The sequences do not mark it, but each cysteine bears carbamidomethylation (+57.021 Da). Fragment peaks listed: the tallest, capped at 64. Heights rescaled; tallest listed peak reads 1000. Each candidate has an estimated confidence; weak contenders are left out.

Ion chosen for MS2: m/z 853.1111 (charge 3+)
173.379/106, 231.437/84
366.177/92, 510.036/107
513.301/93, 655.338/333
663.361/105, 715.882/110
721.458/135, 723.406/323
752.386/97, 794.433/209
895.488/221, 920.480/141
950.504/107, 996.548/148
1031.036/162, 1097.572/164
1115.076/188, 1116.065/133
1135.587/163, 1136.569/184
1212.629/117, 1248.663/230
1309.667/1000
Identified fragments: y13 = 1309.667, y13^2 = 655.338, y7 = 723.406, b13 = 1248.663, y9 = 895.488, y8 = 794.433, y23^2 = 1115.076, y11 = 1097.572, b12 = 1135.587, y21^2 = 1031.036, y10 = 996.548, y12 = 1212.629, b10 = 950.504
Top hit: LSQPAPSPTAANLPDTTTAGAVSVYK
Reliability: strong, 90%
Error: +1.7 ppm | Intensity explained: 71% | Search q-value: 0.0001 | Taxon: Ferrimicrobium acidiphilum | Peptide ends: one end was not made by the enzyme | Order not shown by the fragments: L1-Q3, P4-A5, P6-A10, A11-N12, G20-K26

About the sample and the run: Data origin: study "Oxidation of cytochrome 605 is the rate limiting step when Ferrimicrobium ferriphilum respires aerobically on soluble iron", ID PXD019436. Sample source (organism): Ferrimicrobium acidiphilum DSM 19497. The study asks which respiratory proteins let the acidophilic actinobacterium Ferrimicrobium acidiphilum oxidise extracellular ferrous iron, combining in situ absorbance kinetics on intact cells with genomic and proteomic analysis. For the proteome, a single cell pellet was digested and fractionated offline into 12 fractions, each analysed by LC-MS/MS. Sample conditions: strain: DSM 19497; material: cells. Proteins were digested with trypsin. Fragmentation: HCD; instrument: Orbitrap Fusion.